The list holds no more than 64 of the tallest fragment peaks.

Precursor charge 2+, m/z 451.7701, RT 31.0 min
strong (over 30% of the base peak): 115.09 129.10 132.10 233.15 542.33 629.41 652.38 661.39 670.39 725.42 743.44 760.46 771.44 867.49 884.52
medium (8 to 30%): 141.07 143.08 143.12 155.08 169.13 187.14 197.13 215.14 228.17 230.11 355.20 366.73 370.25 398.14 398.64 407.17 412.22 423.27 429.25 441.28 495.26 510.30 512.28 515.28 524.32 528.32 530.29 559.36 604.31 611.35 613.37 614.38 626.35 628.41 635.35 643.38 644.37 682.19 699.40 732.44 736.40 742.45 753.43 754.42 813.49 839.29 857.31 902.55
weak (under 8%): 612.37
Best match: AAVKATQTL (99%)
PTMs: none | Formula: C39H71N11O13 | Monoisotopic mass: 901.5233 Da | Cleavages seen: 7 of 8 | Neutral mass: 901.526 Da | Stretches of unproven order: none
Fragment assignments: 132.10 y(1), 233.15 y(2), 661.39 y(6), 760.46 y(7), 143.08 b(2), 370.25 b(4), 441.28 b(5), 542.33 b(6), 670.39 b(7), 771.44 b(8), 215.14 y(2)-H2O, 515.28 y(5)-H2O, 643.38 y(6)-H2O, 644.37 y(6)-NH3, 742.45 y(7)-H2O, 813.49 y(8)-H2O, 423.27 b(5)-H2O, 524.32 b(6)-H2O, 652.38 b(7)-H2O, 753.43 b(8)-H2O, 754.42 b(8)-NH3, 115.09 a(2), 743.44 a(8), 228.17 VK internal, 230.11 TQ internal, 429.25 KATQ internal

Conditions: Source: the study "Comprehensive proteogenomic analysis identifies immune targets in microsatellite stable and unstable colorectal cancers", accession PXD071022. Sample species: Homo sapiens. Experimental condition: material: primary tumor tissue (colon); clinical group: gastrointestinal stromal tumor; extract: HLA class I peptides (W6/32 immunoprecipitation). Undigested sample; no protease applied. Spectrometer: Orbitrap Ascend.